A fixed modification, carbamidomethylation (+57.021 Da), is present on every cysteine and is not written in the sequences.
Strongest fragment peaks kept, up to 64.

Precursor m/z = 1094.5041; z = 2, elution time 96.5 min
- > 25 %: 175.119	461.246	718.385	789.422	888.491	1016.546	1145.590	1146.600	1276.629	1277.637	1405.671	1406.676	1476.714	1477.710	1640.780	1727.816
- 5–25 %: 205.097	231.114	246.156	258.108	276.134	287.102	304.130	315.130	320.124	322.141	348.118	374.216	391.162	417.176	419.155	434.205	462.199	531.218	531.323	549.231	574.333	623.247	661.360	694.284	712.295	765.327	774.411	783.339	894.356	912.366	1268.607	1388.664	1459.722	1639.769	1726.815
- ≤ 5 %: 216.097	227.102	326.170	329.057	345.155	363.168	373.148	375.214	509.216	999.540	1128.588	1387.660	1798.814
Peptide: ADFGASYAEMEQVAGSLSQAR
Confidence: 99%
Competing matches: n/a
Modifications: none
Theoretical neutral mass: 2186.9902 Da
Mass error: +1.6 ppm
Source protein: WXG100 family type VII secretion target (MLI01_16300, A0A4Y4B7P8)
Annotated peaks:
m/z 175.119: y1
m/z 205.097: internal FG
m/z 216.097: internal SQ
m/z 246.156: y2
m/z 258.108: internal EQ
m/z 276.134: internal FGA
m/z 304.130: internal ASY-H2O
m/z 320.124: internal DFG
m/z 322.141: internal ASY
m/z 363.168: a4
m/z 373.148: b4-H2O
m/z 374.216: y3
m/z 391.162: b4
m/z 434.205: a5
m/z 461.246: y4
m/z 462.199: b5
m/z 531.218: b6-H2O
m/z 549.231: b6
m/z 574.333: y5
m/z 661.360: y6
m/z 694.284: b7-H2O
m/z 712.295: b7
m/z 718.385: y7
m/z 765.327: b8-H2O
m/z 783.339: b8
m/z 789.422: y8
m/z 888.491: y9
m/z 894.356: b9-H2O
m/z 912.366: b9
m/z 1016.546: y10
m/z 1145.590: y11
m/z 1146.600: y11 M+1
m/z 1276.629: y12
m/z 1387.660: y13-H2O
m/z 1388.664: y13-NH3
m/z 1405.671: y13
m/z 1476.714: y14
m/z 1639.769: y15
m/z 1726.815: y16

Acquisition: The sample was sourced from Microbacterium sp. Recorded for this sample: strain: HG3. Digestion was done with trypsin. Tandem mass spectra were obtained on Q Exactive HF.